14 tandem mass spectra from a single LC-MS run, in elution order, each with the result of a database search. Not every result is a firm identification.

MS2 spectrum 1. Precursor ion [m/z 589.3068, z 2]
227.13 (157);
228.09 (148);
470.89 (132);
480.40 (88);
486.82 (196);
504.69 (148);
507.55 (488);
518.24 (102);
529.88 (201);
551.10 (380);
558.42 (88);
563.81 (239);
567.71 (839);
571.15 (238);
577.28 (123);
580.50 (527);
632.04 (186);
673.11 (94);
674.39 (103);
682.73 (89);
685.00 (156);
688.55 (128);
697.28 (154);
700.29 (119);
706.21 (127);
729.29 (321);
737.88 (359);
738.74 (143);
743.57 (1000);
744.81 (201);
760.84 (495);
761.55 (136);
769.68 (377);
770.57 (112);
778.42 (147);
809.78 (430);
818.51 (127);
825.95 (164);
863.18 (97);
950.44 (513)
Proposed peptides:
1) VQSVEASGTATK [90%]
Mods: none
Organism: Anaerotignum neopropionicum
Fragment matches:
mz,ion
580.50,prec-H2O++
863.18,y9
950.44,y10

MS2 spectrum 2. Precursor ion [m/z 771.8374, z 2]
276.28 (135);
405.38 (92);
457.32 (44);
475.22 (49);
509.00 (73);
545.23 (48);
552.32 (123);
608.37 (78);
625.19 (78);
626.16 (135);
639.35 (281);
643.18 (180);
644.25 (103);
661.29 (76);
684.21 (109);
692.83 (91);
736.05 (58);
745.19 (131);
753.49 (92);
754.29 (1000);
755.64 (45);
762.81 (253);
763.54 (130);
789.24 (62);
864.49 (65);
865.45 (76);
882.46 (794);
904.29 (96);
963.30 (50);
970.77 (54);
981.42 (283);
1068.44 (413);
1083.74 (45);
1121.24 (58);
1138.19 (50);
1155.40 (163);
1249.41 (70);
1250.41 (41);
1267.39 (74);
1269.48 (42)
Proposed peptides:
1) SADNSSVQDSFETR [99%]
Mods: none
Fragment matches:
mz,ion
276.28,y2
405.38,y3
457.32,b5-H2O
475.22,b5
545.23,b6-NH3
552.32,y4
639.35,y5
643.18,b7-H2O
661.29,b7
692.83,y12++
754.29,y6
762.81,prec-H2O++
789.24,b8
864.49,y7-H2O
865.45,y7-NH3
882.46,y7
904.29,b9
981.42,y8
1068.44,y9
1121.24,b11-NH3
1155.40,y10
1249.41,b12-H2O
1267.39,b12
1269.48,y11

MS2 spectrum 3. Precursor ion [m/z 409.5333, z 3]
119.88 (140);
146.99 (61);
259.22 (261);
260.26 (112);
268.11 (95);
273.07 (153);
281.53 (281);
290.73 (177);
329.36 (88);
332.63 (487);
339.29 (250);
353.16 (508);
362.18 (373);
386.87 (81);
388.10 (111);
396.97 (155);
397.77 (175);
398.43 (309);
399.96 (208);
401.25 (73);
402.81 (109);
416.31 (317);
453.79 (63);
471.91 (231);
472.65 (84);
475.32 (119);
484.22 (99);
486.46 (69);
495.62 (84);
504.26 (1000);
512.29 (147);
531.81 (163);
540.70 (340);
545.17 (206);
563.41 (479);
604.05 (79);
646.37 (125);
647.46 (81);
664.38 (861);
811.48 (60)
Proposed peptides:
1) RTASFC[+57.0215]DELK [99%]
Mods: carbamidomethylation on C6
Fragment matches:
mz,ion
146.99,y1
260.26,y2
329.36,b3
332.63,y5++
362.18,b6++
416.31,b4
475.32,b8-H2O++
484.22,b8++
486.46,y4-H2O
504.26,y4
531.81,b9-H2O++
540.70,b9++
563.41,b5
646.37,y5-H2O
664.38,y5
811.48,y6

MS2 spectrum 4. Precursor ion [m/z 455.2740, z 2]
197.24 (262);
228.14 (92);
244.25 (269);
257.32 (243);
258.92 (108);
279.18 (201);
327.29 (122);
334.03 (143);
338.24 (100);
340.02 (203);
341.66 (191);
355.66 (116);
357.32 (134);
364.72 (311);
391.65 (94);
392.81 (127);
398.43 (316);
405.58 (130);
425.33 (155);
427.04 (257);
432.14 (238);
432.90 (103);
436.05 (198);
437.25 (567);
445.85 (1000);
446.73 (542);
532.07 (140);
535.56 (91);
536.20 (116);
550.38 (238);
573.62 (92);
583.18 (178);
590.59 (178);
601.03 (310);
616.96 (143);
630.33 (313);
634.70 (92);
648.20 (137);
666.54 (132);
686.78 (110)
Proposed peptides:
1) ENPIVIPK [80%]
2) another sequence or form [20%]
Fragment matches:
mz,ion
244.25,y2 or b2
334.03,y6++
357.32,y3
437.25,b4-NH3
445.85,prec-H2O++
666.54,y6 or b6

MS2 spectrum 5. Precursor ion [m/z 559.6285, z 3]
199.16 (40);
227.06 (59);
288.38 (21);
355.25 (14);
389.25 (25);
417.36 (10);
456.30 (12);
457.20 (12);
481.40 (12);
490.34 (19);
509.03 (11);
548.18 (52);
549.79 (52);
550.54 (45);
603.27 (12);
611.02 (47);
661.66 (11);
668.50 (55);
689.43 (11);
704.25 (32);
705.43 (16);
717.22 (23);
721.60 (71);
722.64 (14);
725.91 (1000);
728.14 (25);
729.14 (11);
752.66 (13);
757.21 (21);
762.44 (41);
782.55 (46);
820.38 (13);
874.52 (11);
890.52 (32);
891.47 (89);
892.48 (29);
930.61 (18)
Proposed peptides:
1) LIDDLSTSVVRDESK [90%]
Mods: none
Fragment matches:
mz,ion
199.16,a2
227.06,b2
611.02,y11++
668.50,y12++
725.91,y13++
782.55,y14++

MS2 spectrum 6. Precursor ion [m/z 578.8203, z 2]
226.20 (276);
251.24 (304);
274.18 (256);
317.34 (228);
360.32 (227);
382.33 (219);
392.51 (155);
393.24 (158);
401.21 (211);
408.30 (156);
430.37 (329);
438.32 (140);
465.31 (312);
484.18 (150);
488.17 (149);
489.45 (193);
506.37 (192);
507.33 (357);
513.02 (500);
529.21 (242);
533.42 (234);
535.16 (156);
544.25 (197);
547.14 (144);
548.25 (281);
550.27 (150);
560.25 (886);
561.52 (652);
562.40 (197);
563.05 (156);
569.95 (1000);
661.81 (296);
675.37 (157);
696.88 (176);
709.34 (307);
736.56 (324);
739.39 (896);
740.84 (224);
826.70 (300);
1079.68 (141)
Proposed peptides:
1) SNESPLVALAR [98%]
Mods: none
Fragment matches:
mz,ion
401.21,b4-NH3
430.37,y4
529.21,y5
569.95,prec-H2O++
709.34,b7-H2O
739.39,y7
826.70,y8

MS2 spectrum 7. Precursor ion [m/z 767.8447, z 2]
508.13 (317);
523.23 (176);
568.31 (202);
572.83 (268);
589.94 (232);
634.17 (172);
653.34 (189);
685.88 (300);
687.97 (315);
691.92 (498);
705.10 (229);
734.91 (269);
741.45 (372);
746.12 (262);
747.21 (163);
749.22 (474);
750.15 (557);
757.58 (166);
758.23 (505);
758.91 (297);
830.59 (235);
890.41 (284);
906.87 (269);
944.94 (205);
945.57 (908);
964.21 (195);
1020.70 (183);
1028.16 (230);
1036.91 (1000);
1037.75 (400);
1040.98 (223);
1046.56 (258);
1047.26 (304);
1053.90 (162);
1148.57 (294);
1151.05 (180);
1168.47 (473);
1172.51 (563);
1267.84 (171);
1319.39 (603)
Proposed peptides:
1) SQFNLDDSFNGKY [90%]
Mods: none
Organism: Anaerotignum neopropionicum
Fragment matches:
mz,ion
705.10,b6
758.91,prec-H2O++
830.59,y7
890.41,b8-NH3
945.57,y8
1168.47,b10
1172.51,y10
1319.39,y11

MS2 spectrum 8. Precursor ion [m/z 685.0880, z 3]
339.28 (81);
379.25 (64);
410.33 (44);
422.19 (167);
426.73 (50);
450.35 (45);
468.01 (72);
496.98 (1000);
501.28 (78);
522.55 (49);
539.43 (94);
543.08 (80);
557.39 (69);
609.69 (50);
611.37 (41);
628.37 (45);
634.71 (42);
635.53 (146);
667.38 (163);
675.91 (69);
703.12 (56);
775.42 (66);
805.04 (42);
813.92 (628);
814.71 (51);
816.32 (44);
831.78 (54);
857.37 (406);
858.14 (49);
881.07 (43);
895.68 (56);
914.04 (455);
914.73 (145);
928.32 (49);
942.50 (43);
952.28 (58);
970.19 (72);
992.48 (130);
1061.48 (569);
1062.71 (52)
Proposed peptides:
1) LILSPGAKPIAPPIPGLAEAK [90%]
Mods: none
Fragment matches:
mz,ion
496.98,y10++
667.38,y7-H2O
813.92,y17++
857.37,y18++
914.04,y19++
992.48,y10
1061.48,b11

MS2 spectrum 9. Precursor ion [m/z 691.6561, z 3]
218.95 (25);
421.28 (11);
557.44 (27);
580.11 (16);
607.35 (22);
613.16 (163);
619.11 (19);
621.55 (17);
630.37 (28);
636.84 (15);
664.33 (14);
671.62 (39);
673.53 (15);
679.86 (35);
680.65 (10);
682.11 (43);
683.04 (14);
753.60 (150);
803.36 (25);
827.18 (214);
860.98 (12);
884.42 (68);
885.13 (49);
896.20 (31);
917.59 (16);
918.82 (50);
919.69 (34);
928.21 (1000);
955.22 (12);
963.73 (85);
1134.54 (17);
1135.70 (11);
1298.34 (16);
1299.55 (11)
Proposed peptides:
1) FASDFDMTHAM[+15.9949]FVPEIAK [95%]
2) FASDFDM[+15.9949]THAMFVPEIAK [5%]
Mods: oxidation on M11
Fragment matches (first sequence):
mz,ion
218.95,b2
557.44,y5
613.16,y16-H2O+++
630.37,y11++
753.60,y13++
803.36,y7
827.18,y14++
884.42,y15++
918.82,y16-H2O++
928.21,y16++ or b16++
963.73,y17++ or b17++

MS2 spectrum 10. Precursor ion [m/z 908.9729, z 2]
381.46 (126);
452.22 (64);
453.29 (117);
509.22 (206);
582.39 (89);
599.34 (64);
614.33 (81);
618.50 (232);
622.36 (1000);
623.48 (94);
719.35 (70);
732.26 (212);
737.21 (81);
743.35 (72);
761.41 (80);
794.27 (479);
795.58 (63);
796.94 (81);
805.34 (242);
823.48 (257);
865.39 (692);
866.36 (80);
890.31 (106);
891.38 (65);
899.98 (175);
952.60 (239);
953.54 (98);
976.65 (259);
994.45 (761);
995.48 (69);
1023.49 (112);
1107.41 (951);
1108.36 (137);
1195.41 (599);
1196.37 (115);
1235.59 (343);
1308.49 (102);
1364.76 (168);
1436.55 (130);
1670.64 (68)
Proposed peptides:
1) [-17.0265]-QIEVEKLEAGDIGAFSK [99%]
Mods: cyclisation to pyroglutamate on the N-terminus
Fragment matches:
mz,ion
381.46,y3
452.22,y4
453.29,b4
509.22,y5
582.39,b5
618.50,y12++
622.36,y6
623.48,y6 iso1
719.35,y7-H2O
732.26,y14++
737.21,y7
794.27,y8
795.58,a7
796.94,y15++
805.34,b7-H2O
823.48,b7
865.39,y9
866.36,y9 iso1
899.98,prec-H2O++
952.60,b8
953.54,b8 iso1
994.45,y10
1023.49,b9
1107.41,y11
1108.36,y11 iso1
1195.41,b11
1196.37,b11 iso1
1235.59,y12
1308.49,b12
1364.76,y13
1436.55,b14
1670.64,b16

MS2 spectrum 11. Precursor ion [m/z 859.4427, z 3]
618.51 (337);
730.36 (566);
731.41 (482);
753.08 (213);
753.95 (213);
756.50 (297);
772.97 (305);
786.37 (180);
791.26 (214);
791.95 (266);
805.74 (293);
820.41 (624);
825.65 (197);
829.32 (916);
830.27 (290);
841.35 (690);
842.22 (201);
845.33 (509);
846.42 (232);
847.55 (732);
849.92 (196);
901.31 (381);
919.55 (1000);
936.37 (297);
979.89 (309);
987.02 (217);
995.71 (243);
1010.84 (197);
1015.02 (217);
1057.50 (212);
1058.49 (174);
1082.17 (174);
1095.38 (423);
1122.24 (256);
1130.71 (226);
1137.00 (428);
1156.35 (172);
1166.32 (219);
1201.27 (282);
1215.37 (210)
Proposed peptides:
1) NYLLNEKPDVMINIVDSSNIER [90%]
Mods: none
Fragment matches:
mz,ion
618.51,y5 or b5
772.97,b13++
820.41,y7
829.32,b14++
919.55,y8
979.89,y17++ or b17++
1137.00,b20++

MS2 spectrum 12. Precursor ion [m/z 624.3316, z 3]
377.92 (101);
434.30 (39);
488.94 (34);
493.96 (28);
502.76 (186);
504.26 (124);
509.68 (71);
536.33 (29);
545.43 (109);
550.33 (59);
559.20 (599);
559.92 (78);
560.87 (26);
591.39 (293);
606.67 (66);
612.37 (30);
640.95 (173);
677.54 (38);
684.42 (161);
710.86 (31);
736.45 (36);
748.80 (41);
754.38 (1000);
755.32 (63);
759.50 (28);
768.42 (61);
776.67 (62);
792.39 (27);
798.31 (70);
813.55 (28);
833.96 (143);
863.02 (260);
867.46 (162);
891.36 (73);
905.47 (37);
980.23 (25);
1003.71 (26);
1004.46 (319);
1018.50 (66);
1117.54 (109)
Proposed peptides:
1) VTHPEIVDLLYSEVEK [99%]
Mods: none
Organism: Anaerotignum neopropionicum
Fragment matches:
mz,ion
377.92,y6++
434.30,y7++
502.76,b9++
504.26,y4
536.33,a5
559.20,b10++
591.39,y5
640.95,b11++
677.54,b6
684.42,b12++
736.45,y6-H2O
748.80,b13++
754.38,y6
755.32,y6 iso1
863.02,b15++
867.46,y7
891.36,b8
1004.46,b9
1117.54,b10

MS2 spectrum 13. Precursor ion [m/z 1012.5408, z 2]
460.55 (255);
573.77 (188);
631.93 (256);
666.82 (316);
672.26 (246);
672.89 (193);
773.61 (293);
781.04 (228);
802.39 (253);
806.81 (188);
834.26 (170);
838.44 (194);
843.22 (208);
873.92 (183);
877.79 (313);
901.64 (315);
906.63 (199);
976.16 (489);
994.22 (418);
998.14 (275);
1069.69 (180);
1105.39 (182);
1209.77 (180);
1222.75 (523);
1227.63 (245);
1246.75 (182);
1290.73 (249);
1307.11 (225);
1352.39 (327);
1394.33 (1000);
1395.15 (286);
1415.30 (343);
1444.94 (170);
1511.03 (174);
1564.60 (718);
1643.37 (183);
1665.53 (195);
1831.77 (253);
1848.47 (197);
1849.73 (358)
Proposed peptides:
1) STDFLTTEEVTQVITAIR [90%]
Mods: none
Fragment matches:
mz,ion
672.26,y6
901.64,y8
1105.39,b10-H2O
1352.39,b12
1564.60,b14
1665.53,b15
1831.77,b17-H2O
1849.73,b17

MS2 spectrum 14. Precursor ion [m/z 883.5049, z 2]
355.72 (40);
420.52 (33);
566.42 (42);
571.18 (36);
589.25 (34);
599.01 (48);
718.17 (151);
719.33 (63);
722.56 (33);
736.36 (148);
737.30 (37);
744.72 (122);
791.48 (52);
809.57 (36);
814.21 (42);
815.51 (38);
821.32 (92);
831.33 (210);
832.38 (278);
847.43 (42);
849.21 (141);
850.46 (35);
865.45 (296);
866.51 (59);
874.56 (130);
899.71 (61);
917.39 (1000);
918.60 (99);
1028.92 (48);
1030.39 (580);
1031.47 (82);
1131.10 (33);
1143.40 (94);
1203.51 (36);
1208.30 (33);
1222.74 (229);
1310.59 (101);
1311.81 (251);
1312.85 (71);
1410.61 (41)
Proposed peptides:
1) FIFNTIIPQELGFVK [90%]
Mods: none
Organism: Acetobacterium wieringae
Fragment matches:
mz,ion
718.17,b6-H2O
736.36,b6
737.30,b6 iso1
821.32,a7
831.33,b7-H2O
832.38,b7-NH3
849.21,b7
874.56,prec-H2O++
917.39,y8
1030.39,y9
1031.47,y9 iso1
1143.40,y10
1203.51,b10

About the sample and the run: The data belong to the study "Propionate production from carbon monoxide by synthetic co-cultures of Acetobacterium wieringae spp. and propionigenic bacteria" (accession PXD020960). Organisms in this study: Acetobacterium wieringae and Anaerotignum neopropionicum DSM 3847. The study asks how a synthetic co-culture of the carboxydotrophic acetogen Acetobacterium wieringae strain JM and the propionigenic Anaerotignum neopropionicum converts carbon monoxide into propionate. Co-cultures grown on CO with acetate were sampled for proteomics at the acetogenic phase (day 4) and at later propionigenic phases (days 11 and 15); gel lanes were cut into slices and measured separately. Sample details: strain: Acetobacterium wieringae strain JM + Anaerotignum neopropionicum DSM 3847; material: cell pellet; treatment: carbon monoxide with 20 mM acetate; medium: basal medium with 1 mM formate, 0.1 g/L yeast extract, 20 mM acetate, CO/N2/CO2 (50:30:20) headspace; time: day 15; extract: SDS lysate, in-gel trypsin digest; fraction: gel slice 1. The digesting enzyme was trypsin. Fragmentation: CID; instrument: LTQ Orbitrap. Fragment m/z values are accurate only to about 0.5.